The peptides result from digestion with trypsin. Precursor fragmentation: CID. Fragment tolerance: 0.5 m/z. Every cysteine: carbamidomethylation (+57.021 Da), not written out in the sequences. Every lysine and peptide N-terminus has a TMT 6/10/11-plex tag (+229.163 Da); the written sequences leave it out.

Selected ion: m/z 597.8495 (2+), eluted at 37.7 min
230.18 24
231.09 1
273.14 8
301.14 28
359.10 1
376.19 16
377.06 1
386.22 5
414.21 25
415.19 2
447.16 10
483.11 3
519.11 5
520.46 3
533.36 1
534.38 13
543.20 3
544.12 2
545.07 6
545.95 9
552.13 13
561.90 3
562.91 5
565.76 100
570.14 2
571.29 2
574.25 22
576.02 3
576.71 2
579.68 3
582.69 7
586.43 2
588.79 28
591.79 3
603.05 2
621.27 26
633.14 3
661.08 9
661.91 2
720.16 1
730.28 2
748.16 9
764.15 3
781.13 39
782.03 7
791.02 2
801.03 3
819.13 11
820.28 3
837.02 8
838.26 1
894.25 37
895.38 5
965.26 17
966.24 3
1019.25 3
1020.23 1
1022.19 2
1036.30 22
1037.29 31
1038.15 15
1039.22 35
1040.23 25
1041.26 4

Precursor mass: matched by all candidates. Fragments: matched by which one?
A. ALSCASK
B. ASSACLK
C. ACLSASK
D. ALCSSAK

Final answer: D, ALCSSAK. Tally of matched b and y ions: 8 for A, 6 for B, 8 for C and 12 for D.

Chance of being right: 0.99
Fragment annotation:
a1: 273.14
b1: 301.14
y1: 376.19
y1 M+1: 377.06
a2: 386.22
b2: 414.21
b2 M+1: 415.19
y2: 447.16
y3: 534.38
b3: 574.25
prec-H2O++: 588.79
y4: 621.27
a4: 633.14
b4: 661.08
b4 M+1: 661.91
b5: 748.16
y5-NH3: 764.15
y5: 781.13
y5 M+1: 782.03
b6: 819.13
b6 M+1: 820.28
y6: 894.25
y6 M+1: 895.38